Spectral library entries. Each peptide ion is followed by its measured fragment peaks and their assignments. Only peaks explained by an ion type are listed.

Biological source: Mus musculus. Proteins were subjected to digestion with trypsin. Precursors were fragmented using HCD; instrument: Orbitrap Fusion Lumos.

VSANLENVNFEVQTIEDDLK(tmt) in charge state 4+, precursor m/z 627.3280
(120.08, 18%) = imm F
(187.11, 7%) = b2
(187.14, 7%) = internal-TI-CO
(214.12, 8%) = internal-NV
(215.14, 7%) = internal-TI
(228.13, 8%) = internal-NL
(230.17, 21%) = whole tag
(245.18, 7%) = y2²⁺
(262.12, 11%) = internal-NF
(273.12, 6%) = internal-SAN
(277.12, 8%) = internal-FE
(372.19, 6%) = b4
(376.28, 100%) = y1
(386.20, 8%) = internal-SANL
(391.16, 8%) = internal-NFE
(485.27, 8%) = b5
(489.36, 42%) = y2
(604.39, 33%) = y3
(711.33, 9%) = b7-NH3
(719.41, 32%) = y4
(728.36, 7%) = b7
(827.42, 7%) = b8
(830.45, 15%) = y5-H2O
(848.46, 56%) = y5
(961.54, 8%) = y6
(1062.59, 14%) = y7
(1200.55, 6%) = b11-NH3
P(correct): 99%

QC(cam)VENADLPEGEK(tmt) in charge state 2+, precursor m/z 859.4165
(186.09, 4%) = internal-NA
(229.12, 6%) = internal-VE
(230.17, 18%) = whole tag
(271.09, 12%) = b2-H2O
(272.07, 26%) = b2-NH3
(289.10, 17%) = b2
(370.15, 6%) = b3-H2O
(371.14, 14%) = b3-NH3
(376.28, 24%) = y1
(388.17, 5%) = b3
(499.20, 5%) = b4-H2O
(505.32, 6%) = y2
(562.34, 33%) = y3
(613.24, 4%) = b5-H2O
(685.26, 9%) = b6-NH3
(691.38, 10%) = y4
(770.42, 5%) = y5-H2O
(788.44, 100%) = y5
(799.30, 9%) = b7-H2O
(901.52, 23%) = y6
(902.52, 25%) = y6 M+1
(1016.55, 12%) = y7
(1087.58, 6%) = y8
(1201.63, 4%) = y9
P(correct): 99%

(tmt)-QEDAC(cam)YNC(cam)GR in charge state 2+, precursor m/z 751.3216
(133.04, 10%) = imm C(cam)
(136.08, 19%) = imm Y
(158.09, 11%) = y1-NH3
(175.12, 15%) = y1
(230.17, 39%) = whole tag
(330.23, 19%) = a1
(358.23, 24%) = b1
(375.14, 7%) = y3-NH3
(459.28, 8%) = a2
(487.27, 14%) = b2
(489.19, 8%) = y4-NH3
(506.21, 10%) = y4
(602.30, 63%) = b3
(669.28, 12%) = y5
(673.34, 28%) = b4
(742.81, 18%) = prec-NH3²⁺
(805.37, 21%) = a5
(833.37, 45%) = b5
(900.34, 100%) = y7
(996.43, 20%) = b6
(1015.37, 26%) = y8
(1110.47, 24%) = b7
(1144.41, 33%) = y9
P(correct): 99%

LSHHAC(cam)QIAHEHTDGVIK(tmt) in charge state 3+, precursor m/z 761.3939
(230.17, 74%) = whole tag
(320.17, 25%) = b3-H2O
(338.18, 34%) = b3
(376.28, 100%) = y1
(489.36, 48%) = y2
(490.79, 25%) = y7-H2O²⁺
(497.19, 18%) = internal-HAC(cam)Q
(546.28, 16%) = b5
(632.85, 20%) = y9²⁺
(645.45, 86%) = y4
(861.52, 100%) = y6
(868.95, 19%) = y13²⁺
(895.46, 16%) = y14-H2O²⁺
(904.46, 24%) = y14²⁺
(963.99, 14%) = y15-H2O²⁺
(973.00, 40%) = y15²⁺
(998.58, 39%) = y7
(1018.49, 26%) = b9
(1127.63, 26%) = y8
(1264.68, 29%) = y9
P(correct): 99%